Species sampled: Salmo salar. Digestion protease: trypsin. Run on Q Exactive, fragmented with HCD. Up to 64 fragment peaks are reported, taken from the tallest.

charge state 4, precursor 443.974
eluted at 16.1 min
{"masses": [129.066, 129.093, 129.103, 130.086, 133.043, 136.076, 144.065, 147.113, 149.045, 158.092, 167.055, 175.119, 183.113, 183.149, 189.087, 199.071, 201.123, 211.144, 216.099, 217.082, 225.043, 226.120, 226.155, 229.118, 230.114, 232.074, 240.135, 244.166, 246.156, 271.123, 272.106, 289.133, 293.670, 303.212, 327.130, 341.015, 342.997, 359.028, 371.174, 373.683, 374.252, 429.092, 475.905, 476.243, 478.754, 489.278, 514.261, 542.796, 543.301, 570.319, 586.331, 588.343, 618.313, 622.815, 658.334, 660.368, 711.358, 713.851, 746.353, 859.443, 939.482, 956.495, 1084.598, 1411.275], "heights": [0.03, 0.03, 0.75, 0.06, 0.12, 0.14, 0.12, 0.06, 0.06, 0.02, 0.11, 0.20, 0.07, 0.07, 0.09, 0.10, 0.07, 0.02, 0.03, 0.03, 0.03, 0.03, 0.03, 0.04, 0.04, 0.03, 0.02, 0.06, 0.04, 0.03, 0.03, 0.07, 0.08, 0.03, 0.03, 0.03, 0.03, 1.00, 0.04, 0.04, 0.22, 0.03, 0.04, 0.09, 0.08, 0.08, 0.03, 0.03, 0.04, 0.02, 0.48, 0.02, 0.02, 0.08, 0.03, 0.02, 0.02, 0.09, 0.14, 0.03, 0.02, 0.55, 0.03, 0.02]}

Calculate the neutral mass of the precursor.
Evaluating 4 × (m/z − 1.00728) gives 1771.867 Da.

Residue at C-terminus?
Residue: arginine (R).

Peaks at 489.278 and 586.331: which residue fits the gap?
A residue mass of 97.053, that of proline (P), matches the observed gap of 97.053.

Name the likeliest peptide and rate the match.
IDTQAC(+57.02)KPLC(+57.02)PDKAR (0.99)

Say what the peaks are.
[(133.043, "C(cam) immonium"), (158.092, "y1-NH3+"), (175.119, "y1+"), (201.123, "a2+"), (229.118, "b2+"), (246.156, "y2+"), (293.670, "y5++"), (371.174, "int(PLC(+57.02))"), (373.683, "y6++"), (374.252, "y3+"), (478.754, "y8++"), (489.278, "y4+"), (514.261, "b9++"), (542.796, "y9++"), (543.301, "y9++ isotope"), (586.331, "y5+"), (622.815, "y10++"), (658.334, "y11++"), (713.851, "y12-NH3++"), (746.353, "y6+"), (859.443, "y7+"), (939.482, "y8-NH3+"), (956.495, "y8+"), (1084.598, "y9+")]

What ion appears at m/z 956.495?
The peak at m/z 956.495 comes from y8+, that is, the last 8 residues (PLCPDKAR), charge 1+.